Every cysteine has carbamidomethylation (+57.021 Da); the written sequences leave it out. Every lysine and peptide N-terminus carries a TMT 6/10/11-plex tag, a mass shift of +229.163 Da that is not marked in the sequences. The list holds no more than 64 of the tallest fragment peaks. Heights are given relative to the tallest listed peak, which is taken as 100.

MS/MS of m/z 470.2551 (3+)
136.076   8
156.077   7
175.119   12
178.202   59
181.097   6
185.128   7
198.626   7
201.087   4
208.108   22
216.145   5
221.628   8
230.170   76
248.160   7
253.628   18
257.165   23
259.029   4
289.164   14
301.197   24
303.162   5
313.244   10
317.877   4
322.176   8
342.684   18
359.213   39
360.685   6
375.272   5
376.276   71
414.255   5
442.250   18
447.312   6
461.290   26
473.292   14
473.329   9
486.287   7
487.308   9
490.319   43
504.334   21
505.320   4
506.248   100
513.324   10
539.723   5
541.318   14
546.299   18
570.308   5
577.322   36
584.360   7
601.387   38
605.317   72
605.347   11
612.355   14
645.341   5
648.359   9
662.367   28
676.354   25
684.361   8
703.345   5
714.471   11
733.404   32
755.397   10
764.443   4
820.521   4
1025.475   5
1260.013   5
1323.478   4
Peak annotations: 376.276 y1 +K; 490.319 y2 +N; 605.347 y3 +D; 662.367 y4 +G; 733.404 y5 +A; 359.213 b1 +E; 506.248 b2 +M[Oxidation]; 605.317 b3 +V; 676.354 b4 +A; 473.292 y2-NH3; 645.341 y4-NH3; 442.250 b2-CH4SO; 541.318 b3-CH4SO; 612.355 b4-CH4SO; 577.322 a3; 648.359 a4; 230.170 tag ion
Shortlist:
1. EM[Oxidation]VAAGDNK 0.99
Mods: oxidation on M2
Calculated mass: 1407.7434 Da
Precursor mass error: +0.1 ppm
Bonds covered: 8 of 8
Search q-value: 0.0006
Protein: Glutaminase kidney isoform, mitochondrial (Gls, D3Z7P3)
Location: 127-135
Neutral mass: 1407.743 Da

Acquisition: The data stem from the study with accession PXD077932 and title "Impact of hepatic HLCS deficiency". The specimen is from Mus musculus. Experimental condition: run type: fraction series; material: liver; genotype: Hlcs floxed; time: 24 h fasted; tmt mix: eGFP-injected control and iCre-injected Hlcs liver knockout; fraction: 23. Digestion protease: trypsin. Precursors were fragmented using HCD; instrument: Orbitrap Fusion Lumos.